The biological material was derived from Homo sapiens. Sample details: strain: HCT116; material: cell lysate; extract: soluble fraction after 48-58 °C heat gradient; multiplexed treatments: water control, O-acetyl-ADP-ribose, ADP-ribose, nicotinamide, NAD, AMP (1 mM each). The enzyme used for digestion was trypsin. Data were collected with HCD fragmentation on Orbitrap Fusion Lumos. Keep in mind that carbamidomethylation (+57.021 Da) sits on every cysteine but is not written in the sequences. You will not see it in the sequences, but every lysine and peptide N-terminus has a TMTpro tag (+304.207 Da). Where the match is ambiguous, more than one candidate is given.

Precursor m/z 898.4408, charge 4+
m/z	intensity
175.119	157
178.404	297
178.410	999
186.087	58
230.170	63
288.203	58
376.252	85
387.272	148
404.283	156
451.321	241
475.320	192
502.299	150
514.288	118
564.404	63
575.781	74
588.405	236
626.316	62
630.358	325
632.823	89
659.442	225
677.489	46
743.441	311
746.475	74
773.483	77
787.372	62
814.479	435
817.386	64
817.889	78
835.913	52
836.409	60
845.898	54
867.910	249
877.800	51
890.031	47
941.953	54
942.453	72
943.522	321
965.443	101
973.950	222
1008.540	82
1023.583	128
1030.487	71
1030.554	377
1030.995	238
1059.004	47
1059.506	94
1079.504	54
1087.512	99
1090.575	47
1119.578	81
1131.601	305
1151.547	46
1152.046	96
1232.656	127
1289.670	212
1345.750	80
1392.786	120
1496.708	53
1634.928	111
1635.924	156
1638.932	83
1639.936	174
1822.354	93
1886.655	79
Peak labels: 175.119 is y1 +R, 288.203 is y2 +I, 387.272 is y3 +V, 502.299 is y4 +D, 630.358 is y5 +Q, 743.441 is y6 +I, 814.479 is y7 +A, 943.522 is y8 +E, 1030.554 is y9 +S, 1131.601 is y10 +T, 1232.656 is y11 +T, 1289.670 is y12 +G, 376.252 is b1 +A, 475.320 is b2 +V, 588.405 is b3 +L, 659.442 is b4 +A, 746.475 is b5 +S, 1008.540 is b7 +M[+15.9949]D, 1496.708 is b11, 817.386 is b12^2+ +H, 867.910 is b13^2+ +T, 973.950 is b15^2+ +PD, 1030.487 is b16^2+ +I, 1059.004 is b17^2+ +G, 1087.512 is b18^2+ +G, 1151.547 is b19^2+ +Q, 965.443 is b15-NH3^2+, 186.087 is GQ internal, 817.889 is b12^2+ 13C, 1059.506 is b17^2+ 13C, 1152.046 is b19^2+ 13C
Rank 1: AVLASM[+15.9949]DNENMHTPDIGGQGTTSEAIQDVIR
Confidence: secure
Competing matches: n/a
Modifications: oxidation on M6
Calculated monoisotopic mass: 3589.7313 Da
Precursor error: +0.8 ppm
Bond coverage: 25 of 30
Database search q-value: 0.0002
From protein: Isocitrate dehydrogenase [NAD] subunit gamma, mitochondrial (IDH3G, P51553)
Protein's organism: Homo sapiens
Precursor neutral mass: 3589.734 Da
Stretches of unproven order: M6-D7, N8-M11, P14-D15